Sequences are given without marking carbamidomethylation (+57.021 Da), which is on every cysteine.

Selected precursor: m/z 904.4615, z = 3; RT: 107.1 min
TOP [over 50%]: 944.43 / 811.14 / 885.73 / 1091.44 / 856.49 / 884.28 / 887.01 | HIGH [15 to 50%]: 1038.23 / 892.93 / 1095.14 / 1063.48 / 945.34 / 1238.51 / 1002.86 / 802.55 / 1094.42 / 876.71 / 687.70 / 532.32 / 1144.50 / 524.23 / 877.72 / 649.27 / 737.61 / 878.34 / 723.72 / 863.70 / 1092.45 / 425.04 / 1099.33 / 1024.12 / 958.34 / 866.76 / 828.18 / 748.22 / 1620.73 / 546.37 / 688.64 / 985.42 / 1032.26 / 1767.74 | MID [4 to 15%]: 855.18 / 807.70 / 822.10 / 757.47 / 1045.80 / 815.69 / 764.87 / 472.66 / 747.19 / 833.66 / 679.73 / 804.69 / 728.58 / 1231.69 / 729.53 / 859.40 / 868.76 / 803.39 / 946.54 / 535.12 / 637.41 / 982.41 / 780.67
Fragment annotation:
m/z 535.12: y4
m/z 649.27: y5 +N
m/z 748.22: y6 +V
m/z 944.43: y8 +PV
m/z 472.66: y8++
m/z 1091.44: y9 +F
m/z 546.37: y9++
m/z 1238.51: y10 +F
m/z 807.70: y13++ +EM(ox)V
m/z 863.70: y14++ +L
m/z 1099.33: y18++
m/z 757.47: b7
m/z 985.42: b9 +DI
m/z 687.70: b12++ +LEM(ox)
m/z 737.61: b13++ +V
m/z 1620.73: b14 +F
m/z 811.14: b14++
m/z 1767.74: b15 +F
m/z 884.28: b15++
m/z 982.41: b17++ +PV
m/z 1032.26: b18++ +V
m/z 728.58: b13-H2O++
m/z 1144.50: b20-H2O++
m/z 945.34: y8 isotope
m/z 1092.45: y9 isotope
Candidate peptides:
  LVTLSDQDILEM(ox)VFFPVVNEACR (prob. 90%)
Modifications: oxidation on M12; Elemental formula: C120H191N29O38S2; Monoisotopic mass: 2710.3346 Da; Mass error: +10.3 ppm; Share of listed intensity explained: 44%; Bond coverage: 11 of 22; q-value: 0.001; Precursor neutral mass: 2710.363 Da; Residues the ladder does not order: L1-S5, D6-Q7, D8-I9, E11-M12, P16-V17, E20-R23

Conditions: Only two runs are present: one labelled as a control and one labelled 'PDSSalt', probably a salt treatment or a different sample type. Enzyme: trypsin. Fragmentation mode: CID. MS2 resolution: low (0.5 m/z tolerance).